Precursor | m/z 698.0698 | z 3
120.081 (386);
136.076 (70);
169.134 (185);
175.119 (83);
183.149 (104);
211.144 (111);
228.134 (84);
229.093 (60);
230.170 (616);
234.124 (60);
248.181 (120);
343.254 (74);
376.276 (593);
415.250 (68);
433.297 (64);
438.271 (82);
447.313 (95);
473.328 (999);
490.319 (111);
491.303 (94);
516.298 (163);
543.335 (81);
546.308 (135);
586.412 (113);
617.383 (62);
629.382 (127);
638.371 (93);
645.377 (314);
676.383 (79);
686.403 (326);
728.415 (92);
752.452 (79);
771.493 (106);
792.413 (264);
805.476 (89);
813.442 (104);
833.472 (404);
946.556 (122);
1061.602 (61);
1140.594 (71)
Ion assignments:
376.276	y1 +K[TMT6plex]
473.328	y2 +P
586.412	y3 +I
771.493	y5 +GQ
415.250	b2 +[TMT6plex]-NA
516.298	b3 +T
629.382	b4 +I
686.403	b5 +G
833.472	b6 +F
946.556	b7 +I
805.476	a6
183.149	internal-IP-28
211.144	internal-IP
228.134	internal-IN
229.093	internal-NN
120.081	F immonium
230.170	cleaved tag
Candidate: [TMT6plex]-NATIGFINNFGQIPK[TMT6plex], very high, 99%
PTMs: a TMT 6/10/11-plex tag on the N-terminus and a TMT 6/10/11-plex tag on K15
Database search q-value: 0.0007
Observed mass: 2091.188 Da

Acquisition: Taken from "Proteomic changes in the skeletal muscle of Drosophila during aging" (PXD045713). The sample comes from Drosophila melanogaster. Sample details: run type: fraction series; strain: w1118; material: thorax (skeletal muscle), male; mixed conditions: age 1 week and 8 weeks; fraction: 11. enzyme=trypsin. The peptide ions were fragmented by HCD; the mass spectrometer was Orbitrap Fusion.